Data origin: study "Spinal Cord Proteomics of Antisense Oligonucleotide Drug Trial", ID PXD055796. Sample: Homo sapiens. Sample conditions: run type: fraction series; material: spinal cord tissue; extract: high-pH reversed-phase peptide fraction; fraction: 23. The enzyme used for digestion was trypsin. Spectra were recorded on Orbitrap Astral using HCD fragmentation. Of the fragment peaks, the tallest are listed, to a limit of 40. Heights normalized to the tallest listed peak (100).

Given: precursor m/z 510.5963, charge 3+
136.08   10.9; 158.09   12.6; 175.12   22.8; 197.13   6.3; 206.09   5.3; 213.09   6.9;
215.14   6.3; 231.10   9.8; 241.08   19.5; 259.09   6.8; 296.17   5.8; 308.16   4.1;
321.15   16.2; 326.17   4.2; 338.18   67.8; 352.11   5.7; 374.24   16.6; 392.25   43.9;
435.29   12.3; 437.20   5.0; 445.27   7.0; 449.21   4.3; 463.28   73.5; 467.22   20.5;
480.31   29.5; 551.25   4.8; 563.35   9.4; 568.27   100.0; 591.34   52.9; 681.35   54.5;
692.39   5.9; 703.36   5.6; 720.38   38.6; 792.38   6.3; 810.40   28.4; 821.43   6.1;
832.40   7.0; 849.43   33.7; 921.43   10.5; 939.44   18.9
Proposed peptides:
- (tmtpro)-SAQEEITEYR - secure
Mass error: -1.5 ppm; Explained intensity: 91%; Cleavages seen: 9 of 9; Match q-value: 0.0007; Protein match: Neurofilament heavy polypeptide (NEFH, P12036); Position in protein: 313-322; Order not shown by the fragments: none
Fragment ions: Y immonium = 136.08 | y1-NH3 = 158.09 | y1 = 175.12 | internal IT-H2O = 197.13 | internal TE-H2O = 213.09 | internal IT = 215.14 | internal TE = 231.10 | internal EE-H2O = 241.08 | internal EE = 259.09 | y2-NH3 = 321.15 | y2 = 338.18 | b1 = 392.25 | a2 = 435.29 | b2-H2O = 445.27 | y3-H2O = 449.21 | b2 = 463.28 | y3 = 467.22 | y4-NH3 = 551.25 | a3 = 563.35 | y4 = 568.27 | b3 = 591.34 | y5 = 681.35 | a4 = 692.39 | b4-NH3 = 703.36 | b4 = 720.38 | y6-H2O = 792.38 | y6 = 810.40 | a5 = 821.43 | b5-NH3 = 832.40 | b5 = 849.43 | y7-H2O = 921.43 | y7 = 939.44